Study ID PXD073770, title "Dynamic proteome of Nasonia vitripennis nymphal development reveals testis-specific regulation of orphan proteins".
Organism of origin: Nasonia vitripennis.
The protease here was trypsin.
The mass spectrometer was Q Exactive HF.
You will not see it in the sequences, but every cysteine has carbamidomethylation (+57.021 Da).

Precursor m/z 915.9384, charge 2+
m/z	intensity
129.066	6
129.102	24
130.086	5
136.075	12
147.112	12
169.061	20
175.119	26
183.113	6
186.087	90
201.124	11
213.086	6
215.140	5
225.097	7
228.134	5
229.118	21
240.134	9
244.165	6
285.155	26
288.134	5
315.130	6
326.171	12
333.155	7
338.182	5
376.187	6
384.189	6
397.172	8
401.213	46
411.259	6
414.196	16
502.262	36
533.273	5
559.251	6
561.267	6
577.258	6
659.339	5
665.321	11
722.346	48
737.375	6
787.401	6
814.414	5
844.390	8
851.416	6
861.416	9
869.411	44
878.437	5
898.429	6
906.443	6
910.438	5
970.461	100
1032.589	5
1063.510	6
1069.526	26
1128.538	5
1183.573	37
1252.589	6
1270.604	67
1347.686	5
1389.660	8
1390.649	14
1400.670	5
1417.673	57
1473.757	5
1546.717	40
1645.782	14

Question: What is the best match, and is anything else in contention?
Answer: GQVEFSNVTFGYTPER (prob. 0.99)

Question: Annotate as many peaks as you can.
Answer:
y1	175.12
y3	401.21
y4	502.26
y5	665.32
y6	722.35
y7	869.41
y8	970.46
y9	1069.53
y10	1183.57
y11	1270.60
y12	1417.67
y13	1546.72
y14	1645.78
b2	186.09
b3	285.16
b4	414.20
b5	561.27
b8	861.42
y3-NH3	384.19
y11-H2O	1252.59
b2-NH3	169.06
b4-NH3	397.17
b8-NH3	844.39
a5	533.27
VT-H2O internal	183.11
VT internal	201.12
QV internal	228.13
VE internal	229.12
VEF internal	376.19
Y immonium	136.08